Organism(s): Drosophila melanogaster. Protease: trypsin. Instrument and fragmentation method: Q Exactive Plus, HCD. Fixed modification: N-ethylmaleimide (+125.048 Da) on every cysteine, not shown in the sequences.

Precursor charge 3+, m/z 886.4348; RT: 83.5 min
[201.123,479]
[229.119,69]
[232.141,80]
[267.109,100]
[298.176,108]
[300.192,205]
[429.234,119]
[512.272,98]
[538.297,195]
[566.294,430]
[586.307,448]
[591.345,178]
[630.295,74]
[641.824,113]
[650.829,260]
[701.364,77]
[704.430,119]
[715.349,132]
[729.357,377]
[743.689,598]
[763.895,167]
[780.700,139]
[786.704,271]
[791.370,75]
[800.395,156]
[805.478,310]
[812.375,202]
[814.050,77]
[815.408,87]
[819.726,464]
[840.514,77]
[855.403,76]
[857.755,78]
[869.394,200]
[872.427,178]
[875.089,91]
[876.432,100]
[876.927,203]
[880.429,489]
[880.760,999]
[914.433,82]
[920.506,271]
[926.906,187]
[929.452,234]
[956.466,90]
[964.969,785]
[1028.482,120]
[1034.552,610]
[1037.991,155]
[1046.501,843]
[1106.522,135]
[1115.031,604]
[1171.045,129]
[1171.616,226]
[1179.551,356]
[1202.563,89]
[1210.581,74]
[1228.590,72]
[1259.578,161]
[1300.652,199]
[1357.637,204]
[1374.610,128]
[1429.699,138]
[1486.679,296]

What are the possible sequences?
SLVEHYANNSLEEHNDTLTTTLR (0.99)

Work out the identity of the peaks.
201.123	b2
229.119	internal VE
267.109	internal EH
300.192	b3
429.234	b4
538.297	a5
566.294	b5
586.307	y10(2+)
591.345	y5
641.824	y11-H2O(2+)
650.829	y11(2+)
701.364	a6
704.430	y6
715.349	y12(2+)
729.357	b6
786.704	y20(3+)
800.395	b7
805.478	y7
812.375	b14(2+)
815.408	y14(2+)
819.726	y21(3+)
869.394	b15(2+)
872.427	y15(2+)
880.429	prec-H2O(3+)
880.760	prec-NH3(3+)
914.433	b8
920.506	y8
926.906	b16(2+)
929.452	y16(2+)
964.969	y17(2+)
1028.482	b9
1034.552	y9
1037.991	y18-NH3(2+)
1046.501	y18(2+)
1106.522	y19-NH3(2+)
1115.031	y19(2+)
1171.045	y20-NH3(2+)
1171.616	y10
1179.551	y20(2+)
1210.581	b11-H2O
1228.590	b11
1300.652	y11
1357.637	b12
1429.699	y12
1486.679	b13